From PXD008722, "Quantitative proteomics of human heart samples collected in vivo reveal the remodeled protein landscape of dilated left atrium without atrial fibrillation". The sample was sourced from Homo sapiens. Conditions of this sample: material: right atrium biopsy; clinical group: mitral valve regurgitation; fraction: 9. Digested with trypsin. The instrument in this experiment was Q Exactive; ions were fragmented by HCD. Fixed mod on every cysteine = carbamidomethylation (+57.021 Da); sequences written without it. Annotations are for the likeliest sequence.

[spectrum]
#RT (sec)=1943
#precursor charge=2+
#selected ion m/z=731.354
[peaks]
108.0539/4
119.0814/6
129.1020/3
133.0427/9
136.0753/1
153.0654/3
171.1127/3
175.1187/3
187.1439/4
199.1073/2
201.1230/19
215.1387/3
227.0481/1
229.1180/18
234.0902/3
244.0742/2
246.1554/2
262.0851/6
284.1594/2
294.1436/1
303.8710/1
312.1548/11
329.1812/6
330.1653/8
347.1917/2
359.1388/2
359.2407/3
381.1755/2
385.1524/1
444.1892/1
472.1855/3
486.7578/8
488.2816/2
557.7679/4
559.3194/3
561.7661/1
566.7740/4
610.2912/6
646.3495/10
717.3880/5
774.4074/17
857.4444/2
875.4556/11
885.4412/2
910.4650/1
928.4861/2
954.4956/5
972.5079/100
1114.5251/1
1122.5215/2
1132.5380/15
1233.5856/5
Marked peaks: 133.0427 [immonium C(cam)], 171.1127 [int(PT-CO)], 175.1187 [y1], 187.1439 [int(LT-CO)], 199.1073 [int(PT)], 201.1230 [a2], 215.1387 [int(LT)], 229.1180 [b2], 234.0902 [int(TC-CO)], 244.0742 [int(TC-H2O)], 246.1554 [y2], 262.0851 [int(TC)], 312.1548 [b3-H2O], 330.1653 [b3], 359.1388 [int(TCP)], 359.2407 [y3], 472.1855 [b4-H2O], 486.7578 [y10^2], 488.2816 [y4], 557.7679 [y11-H2O^2], 559.3194 [y5], 566.7740 [y11^2], 646.3495 [y6], 717.3880 [y7], 774.4074 [y8], 857.4444 [y9-H2O], 875.4556 [y9], 954.4956 [y10-H2O], 972.5079 [y10], 1114.5251 [y11-H2O], 1132.5380 [y11], 1233.5856 [y12]
Leading candidate: DLTCPTGASAELAR
Match confidence: high
Not ruled out: none in contention
Modified residues: only the fixed ones
Calculated monoisotopic mass: 1460.6929 Da
Intensity explained: 86%
Precursor neutral mass: 1460.693 Da
Stretches of unproven order: D1-L2